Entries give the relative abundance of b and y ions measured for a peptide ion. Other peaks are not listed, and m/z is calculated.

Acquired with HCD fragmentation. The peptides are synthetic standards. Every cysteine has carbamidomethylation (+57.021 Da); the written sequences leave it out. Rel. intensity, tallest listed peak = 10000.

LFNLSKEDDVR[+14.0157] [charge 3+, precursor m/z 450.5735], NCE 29
189.135; 800 [y1]
261.160; 1300 [b2]
288.203; 10000 [y2]
375.203; 700 [b3]
388.201; 1000 [y6++]
403.230; 800 [y3]
431.717; 2600 [y7++]
488.259; 2000 [y8++]
518.257; 1200 [y4]
545.280; 5400 [y9++]
618.815; 4800 [y10++]
647.299; 3701 [y5]
775.394; 1700 [y6]
862.427; 4399 [y7]
975.511; 600 [y8]

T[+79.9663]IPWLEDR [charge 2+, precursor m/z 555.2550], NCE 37
175.119; 2300 [y1]
290.146; 1400 [y2]
359.680; 100 [y5++]
408.206; 5098 [y6++]
419.188; 1100 [y3]
532.273; 5098 [y4]
718.352; 6499 [y5]
815.405; 10000 [y6]
928.489; 300 [y7]

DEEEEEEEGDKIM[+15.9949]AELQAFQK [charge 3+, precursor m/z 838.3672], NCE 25
147.113; 526 [y1]
245.077; 5264 [b2]
275.171; 789 [y2]
374.119; 3948 [b3]
422.240; 789 [y3]
493.277; 1053 [y4]
503.162; 2896 [b4]
541.271; 1053 [y9++]
621.336; 1316 [y5]
632.205; 1578 [b5]
661.860; 789 [y11++]
719.374; 789 [y12++]
734.420; 1578 [y6]
747.885; 6841 [y13++]
761.247; 1053 [b6]
790.301; 789 [b13++]
812.406; 6313 [y14++]
863.462; 1053 [y7]
876.927; 7368 [y15++]
890.290; 1053 [b7]
934.499; 2106 [y8]
941.449; 10000 [y16++]
1005.970; 9209 [y17++]
1019.332; 789 [b8]
1070.491; 8687 [y18++]
1081.535; 2106 [y9]
1135.012; 7368 [y19++]
1194.619; 263 [y10]

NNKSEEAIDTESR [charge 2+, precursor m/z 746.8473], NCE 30
175.119; 300 [y1]
262.151; 1100 [y2]
357.188; 4600 [b3]
391.194; 500 [y3]
444.220; 1000 [b4]
492.241; 2000 [y4]
573.263; 300 [b5]
607.268; 2900 [y5]
632.804; 200 [y11++]
689.826; 2500 [y12++]
702.305; 400 [b6]
720.352; 2000 [y6]
773.342; 500 [b7]
791.389; 2900 [y7]
886.427; 500 [b8]
920.432; 2500 [y8]
1001.453; 200 [b9]
1049.475; 2900 [y9]
1136.507; 10000 [y10]
1231.544; 100 [b11]

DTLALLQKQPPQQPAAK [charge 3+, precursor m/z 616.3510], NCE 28
147.113; 500 [y1]
217.082; 2000 [b2]
218.150; 500 [y2]
330.166; 2100 [b3]
370.208; 600 [y7++]
386.240; 1801 [y4]
401.203; 2700 [b4]
418.735; 6499 [y8++]
442.266; 200 [b8++]
482.764; 200 [y9++]
514.298; 1400 [y5]
546.812; 900 [y10++]
610.841; 1200 [y11++]
627.371; 600 [b6]
642.357; 200 [y6]
667.377; 2900 [b12++]
723.925; 3501 [y13++]
739.410; 2600 [y7]
755.430; 200 [b7]
759.444; 5498 [y14++]
815.986; 2700 [y15++]
836.462; 10000 [y8]
883.525; 500 [b8]
964.521; 900 [y9]
1011.583; 2100 [b9]
1092.616; 800 [y10]

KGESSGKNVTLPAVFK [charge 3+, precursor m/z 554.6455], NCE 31
147.113; 3530 [y1]
186.124; 3412 [b2]
197.128; 353 [y3++]
281.173; 1176 [y5++]
294.181; 4822 [y2]
315.166; 941 [b3]
337.677; 471 [b7++]
393.250; 1176 [y3]
394.698; 2118 [b8++]
402.198; 353 [b4]
444.233; 2470 [b9++]
464.287; 824 [y4]
489.230; 471 [b5]
494.757; 824 [b10++]
546.252; 1176 [b6]
551.299; 1412 [b11++]
558.842; 235 [y10++]
561.340; 10000 [y5]
630.869; 235 [y12++]
635.344; 1059 [b13++]
674.347; 2588 [b7]
674.424; 1176 [y6]
684.878; 824 [b14++]
738.906; 235 [y14++]
758.412; 353 [b15++]
767.417; 2234 [y15++]
775.471; 6117 [y7]
788.390; 471 [b8]
874.540; 1647 [y8]
887.458; 235 [b9]
988.583; 824 [y9]
1101.590; 353 [b11]

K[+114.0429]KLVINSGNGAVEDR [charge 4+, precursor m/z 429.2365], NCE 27
175.119; 1801 [y1]
259.632; 1400 [y4++]
290.146; 2600 [y2]
292.200; 300 [b4++]
348.742; 200 [b5++]
371.240; 300 [b2]
375.884; 200 [b10+++]
405.763; 300 [b6++]
419.188; 10000 [y3]
449.279; 300 [b7++]
477.790; 500 [b8++]
484.324; 1300 [b3]
518.257; 10000 [y4]
534.812; 900 [b9++]
563.322; 5000 [b10++]
583.393; 4199 [b4]
589.294; 900 [y5]
598.841; 400 [b11++]
646.315; 1200 [y6]
696.477; 1700 [b5]
760.358; 400 [y7]
810.520; 600 [b6]
817.380; 500 [y8]
897.552; 200 [b7]
904.412; 300 [y9]
954.573; 400 [b8]

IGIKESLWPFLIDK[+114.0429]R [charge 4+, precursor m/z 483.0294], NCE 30
171.113; 600 [b2]
175.119; 900 [y1]
209.132; 300 [y2++]
266.646; 100 [y3++]
284.197; 200 [b3]
314.687; 100 [b6++]
323.188; 1000 [y4++]
334.863; 1200 [y7+++]
371.229; 200 [b7++]
379.730; 600 [y5++]
412.292; 200 [b4]
417.257; 6802 [y2]
453.264; 600 [y6++]
464.269; 2200 [b8++]
501.790; 10000 [y7++]
512.795; 3201 [b9++]
532.284; 8799 [y3]
541.334; 400 [b5]
586.329; 1801 [b10++]
594.830; 800 [y8++]
606.009; 200 [y14+++]
628.366; 2500 [b6]
642.871; 200 [b11++]
645.368; 9399 [y4]
741.451; 7100 [b7]
758.452; 7998 [y5]
905.520; 3101 [y6]
927.530; 3401 [b8]
1002.573; 1000 [y7]
1171.651; 400 [b10]

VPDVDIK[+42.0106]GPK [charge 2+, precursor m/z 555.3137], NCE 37
147.113; 200 [y1]
197.128; 600 [b2]
244.166; 900 [y2]
301.187; 3101 [y3]
312.155; 1600 [b3]
471.293; 2800 [y4]
505.779; 8301 [y9++]
526.251; 100 [b5]
584.377; 2600 [y5]
699.404; 4900 [y6]
798.472; 5298 [y7]
913.499; 10000 [y8]
1010.552; 2700 [y9]

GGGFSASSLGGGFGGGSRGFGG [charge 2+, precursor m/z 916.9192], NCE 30
172.072; 300 [b3]
319.140; 300 [b4]
406.172; 800 [b5]
477.209; 500 [b6]
564.241; 400 [b7]
580.284; 400 [y6]
637.305; 400 [y7]
694.327; 1000 [y8]
751.348; 2600 [y9]
898.417; 1200 [y10]
955.438; 1300 [y11]
1012.460; 2600 [y12]
1069.481; 10000 [y13]
1182.565; 2600 [y14]
1269.597; 3101 [y15]
1356.629; 3899 [y16]
1427.666; 1400 [y17]
1514.698; 1000 [y18]

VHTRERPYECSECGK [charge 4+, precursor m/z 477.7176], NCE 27
147.113; 500 [y1]
204.134; 500 [y2]
237.135; 1000 [b2]
290.623; 100 [y5++]
364.165; 1600 [y3]
370.639; 200 [y6++]
390.200; 900 [b9+++]
443.544; 800 [b10+++]
472.554; 200 [b11+++]
493.208; 1200 [y4]
515.569; 300 [b12+++]
520.275; 300 [b8++]
557.912; 4800 [y13+++]
580.240; 1801 [y5]
584.797; 1899 [b9++]
603.598; 10000 [y14+++]
664.812; 1300 [b10++]
708.328; 700 [b11++]
740.270; 400 [y6]
772.849; 900 [b12++]

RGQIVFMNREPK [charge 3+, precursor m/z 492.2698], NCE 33
147.113; 5498 [y1]
187.108; 400 [y3++]
214.130; 2200 [b2]
244.166; 5400 [y2]
322.180; 300 [y5++]
342.188; 6201 [b3]
373.208; 1200 [y3]
387.700; 500 [y6++]
455.272; 10000 [b4]
461.234; 5498 [y7++]
510.768; 1600 [y8++]
529.309; 1700 [y4]
551.801; 3301 [b9++]
554.341; 5498 [b5]
616.322; 5801 [b10++]
643.352; 3201 [y5]
664.848; 700 [b11++]
701.409; 2300 [b6]
774.393; 4800 [y6]
832.450; 2100 [b7]
921.461; 10000 [y7]
946.493; 1700 [b8]
1020.530; 1000 [y8]

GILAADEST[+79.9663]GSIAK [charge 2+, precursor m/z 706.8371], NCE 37
147.113; 6299 [y1]
171.113; 7100 [b2]
218.150; 2900 [y2]
284.197; 10000 [b3]
331.234; 1899 [y3]
355.234; 2300 [b4]
418.266; 1600 [y4]
475.287; 6201 [y5]
987.403; 2600 [y9]
1058.440; 3101 [y10]
1129.477; 2000 [y11]